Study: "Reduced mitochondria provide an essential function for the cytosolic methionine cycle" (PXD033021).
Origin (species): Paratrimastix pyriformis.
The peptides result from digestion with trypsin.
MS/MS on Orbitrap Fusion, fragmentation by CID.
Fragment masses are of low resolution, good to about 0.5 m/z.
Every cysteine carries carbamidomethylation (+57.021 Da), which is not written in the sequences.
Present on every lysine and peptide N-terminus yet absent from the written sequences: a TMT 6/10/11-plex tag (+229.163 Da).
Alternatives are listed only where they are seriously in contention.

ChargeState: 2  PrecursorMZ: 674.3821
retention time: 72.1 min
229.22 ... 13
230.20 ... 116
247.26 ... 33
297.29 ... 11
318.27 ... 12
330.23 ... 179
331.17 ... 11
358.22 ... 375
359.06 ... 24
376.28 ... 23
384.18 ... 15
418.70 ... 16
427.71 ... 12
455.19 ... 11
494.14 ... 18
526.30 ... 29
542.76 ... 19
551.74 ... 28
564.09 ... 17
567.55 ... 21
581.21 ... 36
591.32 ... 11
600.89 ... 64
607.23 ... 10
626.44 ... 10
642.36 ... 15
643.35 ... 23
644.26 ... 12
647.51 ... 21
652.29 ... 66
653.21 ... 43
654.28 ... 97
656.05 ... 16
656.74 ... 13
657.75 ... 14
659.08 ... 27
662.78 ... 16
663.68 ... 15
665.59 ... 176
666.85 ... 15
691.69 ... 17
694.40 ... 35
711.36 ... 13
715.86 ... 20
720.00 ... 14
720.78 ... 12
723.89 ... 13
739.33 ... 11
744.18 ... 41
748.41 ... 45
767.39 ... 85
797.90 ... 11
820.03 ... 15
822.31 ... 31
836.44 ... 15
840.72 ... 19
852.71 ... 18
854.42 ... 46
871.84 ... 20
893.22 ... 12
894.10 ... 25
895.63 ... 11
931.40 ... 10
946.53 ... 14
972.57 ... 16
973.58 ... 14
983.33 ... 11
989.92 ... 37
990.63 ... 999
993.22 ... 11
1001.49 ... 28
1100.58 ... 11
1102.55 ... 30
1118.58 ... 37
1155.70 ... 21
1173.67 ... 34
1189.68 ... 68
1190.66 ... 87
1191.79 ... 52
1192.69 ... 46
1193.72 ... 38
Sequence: QPAQISFTAR
How sure: confident
Formula: C57[13C]4H99N16[15N]O17
Precursor mass error: -1.0 ppm
Matched intensity: 59%
Organism: Paratrimastix pyriformis
Observed mass: 1346.750 Da
Identified fragments: 330.23 (a1) | 358.22 (b1) | 359.06 (b1 iso1) | 526.30 (b3) | 581.21 (y5) | 654.28 (b4) | 665.59 (prec-H2O 2+) | 694.40 (y6) | 767.39 (b5) | 822.31 (y7) | 854.42 (b6) | 990.63 (y9) | 1001.49 (b7) | 1102.55 (b8) | 1155.70 (b9-H2O) | 1173.67 (b9)